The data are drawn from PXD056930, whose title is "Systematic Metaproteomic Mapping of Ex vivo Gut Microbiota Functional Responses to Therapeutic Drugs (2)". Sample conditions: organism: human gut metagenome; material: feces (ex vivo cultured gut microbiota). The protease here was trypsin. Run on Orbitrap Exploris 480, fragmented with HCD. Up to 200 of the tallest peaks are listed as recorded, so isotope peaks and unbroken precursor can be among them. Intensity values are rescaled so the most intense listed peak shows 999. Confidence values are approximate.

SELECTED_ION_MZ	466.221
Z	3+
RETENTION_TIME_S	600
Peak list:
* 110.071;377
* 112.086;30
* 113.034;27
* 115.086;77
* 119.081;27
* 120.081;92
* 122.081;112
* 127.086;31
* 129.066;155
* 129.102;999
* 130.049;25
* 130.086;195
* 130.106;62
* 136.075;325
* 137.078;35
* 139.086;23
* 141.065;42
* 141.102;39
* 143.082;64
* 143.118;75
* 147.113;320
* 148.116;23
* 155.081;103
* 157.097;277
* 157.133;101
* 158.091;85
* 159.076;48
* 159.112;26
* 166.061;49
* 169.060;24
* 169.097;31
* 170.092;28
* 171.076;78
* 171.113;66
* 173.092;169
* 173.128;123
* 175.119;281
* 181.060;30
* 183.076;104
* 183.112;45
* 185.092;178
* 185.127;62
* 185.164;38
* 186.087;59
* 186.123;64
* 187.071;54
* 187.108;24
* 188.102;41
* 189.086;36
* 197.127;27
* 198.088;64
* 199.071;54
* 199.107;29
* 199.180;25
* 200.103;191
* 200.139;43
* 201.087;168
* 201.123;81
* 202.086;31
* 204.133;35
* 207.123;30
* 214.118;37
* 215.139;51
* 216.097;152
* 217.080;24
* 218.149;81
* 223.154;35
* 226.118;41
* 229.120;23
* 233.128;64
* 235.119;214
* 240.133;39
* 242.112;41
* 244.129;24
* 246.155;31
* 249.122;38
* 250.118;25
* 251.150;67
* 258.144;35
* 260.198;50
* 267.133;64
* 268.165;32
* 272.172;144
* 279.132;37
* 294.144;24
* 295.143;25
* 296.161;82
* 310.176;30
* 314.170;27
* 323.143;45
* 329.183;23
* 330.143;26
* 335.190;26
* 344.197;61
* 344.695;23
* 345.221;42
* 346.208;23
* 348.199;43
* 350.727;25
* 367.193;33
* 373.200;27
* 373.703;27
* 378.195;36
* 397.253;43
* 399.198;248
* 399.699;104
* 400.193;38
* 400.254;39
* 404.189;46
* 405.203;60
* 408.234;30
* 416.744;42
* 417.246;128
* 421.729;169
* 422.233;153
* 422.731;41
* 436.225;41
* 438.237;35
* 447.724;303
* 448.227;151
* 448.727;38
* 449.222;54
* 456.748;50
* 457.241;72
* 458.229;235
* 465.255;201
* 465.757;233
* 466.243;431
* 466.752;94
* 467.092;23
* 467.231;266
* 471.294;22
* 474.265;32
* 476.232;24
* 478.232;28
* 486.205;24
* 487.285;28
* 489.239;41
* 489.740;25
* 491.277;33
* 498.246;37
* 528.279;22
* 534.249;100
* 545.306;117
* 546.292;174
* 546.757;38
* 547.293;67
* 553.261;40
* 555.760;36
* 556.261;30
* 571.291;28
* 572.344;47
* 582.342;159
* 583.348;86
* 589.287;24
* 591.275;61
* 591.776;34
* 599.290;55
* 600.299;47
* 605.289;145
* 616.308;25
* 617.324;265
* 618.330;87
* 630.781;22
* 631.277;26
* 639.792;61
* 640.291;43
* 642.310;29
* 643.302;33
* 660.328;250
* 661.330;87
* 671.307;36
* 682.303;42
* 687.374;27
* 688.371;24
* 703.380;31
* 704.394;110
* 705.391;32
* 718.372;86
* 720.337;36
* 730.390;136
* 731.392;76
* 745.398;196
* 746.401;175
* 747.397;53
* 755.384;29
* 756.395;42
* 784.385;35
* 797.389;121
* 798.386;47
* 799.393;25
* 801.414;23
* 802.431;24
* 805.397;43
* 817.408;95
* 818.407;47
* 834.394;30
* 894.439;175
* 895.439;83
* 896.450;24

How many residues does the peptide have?
The peptide is 13 residues long.

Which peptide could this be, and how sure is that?
TNADTPHDAEVAR, near certain

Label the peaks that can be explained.
110.071 is imm H, 112.086 is imm R-NH3, 158.091 is y1-NH3, 175.119 is y1, 188.102 is a2, 198.088 is b2-H2O, 199.071 is b2-NH3, 216.097 is b2, 229.120 is y4-NH3++, 246.155 is y2, 345.221 is y3, 399.198 is y7++, 399.699 is y7++ isotope, 447.724 is y8++, 448.227 is y8++ isotope, 448.727 is y8++ 2nd isotope, 457.241 is y4-NH3, 474.265 is y4, 489.239 is y9-H2O++, 489.740 is y9-H2O++ isotope, 498.246 is y9++, 528.279 is y5-NH3, 545.306 is y5, 546.757 is y10-H2O++, 555.760 is y10++, 556.261 is y10++ isotope, 591.275 is y11++, 591.776 is y11++ isotope, 639.792 is y12-NH3++, 640.291 is y12-NH3++ isotope, 643.302 is y6-NH3, 660.328 is y6, 661.330 is y6 isotope, 797.389 is y7, 798.386 is y7 isotope, 799.393 is y7 2nd isotope, 894.439 is y8, 895.439 is y8 isotope, 896.450 is y8 2nd isotope

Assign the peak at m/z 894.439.
m/z 894.439 = y8; the last 8 residues (PHDAEVAR), charge 1+.

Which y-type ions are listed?
y1, y2, y3, y4, y5, y6, y7, y8, y9, y10 and y11.

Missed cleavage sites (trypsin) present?
There are none.